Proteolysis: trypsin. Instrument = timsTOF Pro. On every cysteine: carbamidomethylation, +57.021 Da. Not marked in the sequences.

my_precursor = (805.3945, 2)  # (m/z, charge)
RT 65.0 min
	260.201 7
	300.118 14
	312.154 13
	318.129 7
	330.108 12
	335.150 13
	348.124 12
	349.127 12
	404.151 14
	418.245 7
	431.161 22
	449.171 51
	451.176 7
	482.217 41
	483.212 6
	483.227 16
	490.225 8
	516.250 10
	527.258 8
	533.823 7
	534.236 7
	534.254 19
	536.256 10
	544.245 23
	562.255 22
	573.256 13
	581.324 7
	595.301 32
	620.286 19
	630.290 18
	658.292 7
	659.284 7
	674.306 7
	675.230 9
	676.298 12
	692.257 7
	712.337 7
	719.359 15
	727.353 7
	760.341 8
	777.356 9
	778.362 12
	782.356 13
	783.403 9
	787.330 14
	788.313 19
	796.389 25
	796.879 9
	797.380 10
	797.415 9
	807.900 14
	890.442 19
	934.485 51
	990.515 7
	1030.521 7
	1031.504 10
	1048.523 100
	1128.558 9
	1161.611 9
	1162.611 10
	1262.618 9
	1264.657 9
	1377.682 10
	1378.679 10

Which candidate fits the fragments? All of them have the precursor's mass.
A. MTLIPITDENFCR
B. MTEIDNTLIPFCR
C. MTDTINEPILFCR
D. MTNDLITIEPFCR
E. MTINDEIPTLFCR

C

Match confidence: very strong, 99%
Ions assigned: 1048.523 y8; 934.485 y7; 449.171 b4; 482.217 y3; 595.301 y4; 796.389 parent-H2O^2+; 544.245 b5-H2O; 562.255 b5; 431.161 b4-H2O; 788.313 b7-NH3; 787.330 b7-H2O; 300.118 TDT-H2O internal; 335.150 y2; 348.124 b3; 330.108 b3-H2O; 676.298 b6; 1378.679 y11 isotope; 1377.682 y11; 516.250 y8-NH3^2+; 1031.504 y8-NH3; 1162.611 y9 isotope; 797.380 parent-NH3^2+ isotope; 1161.611 y9; 1128.558 b10; 796.879 parent-NH3^2+; 318.129 TDT internal; 658.292 b6-H2O; 1030.521 y8-H2O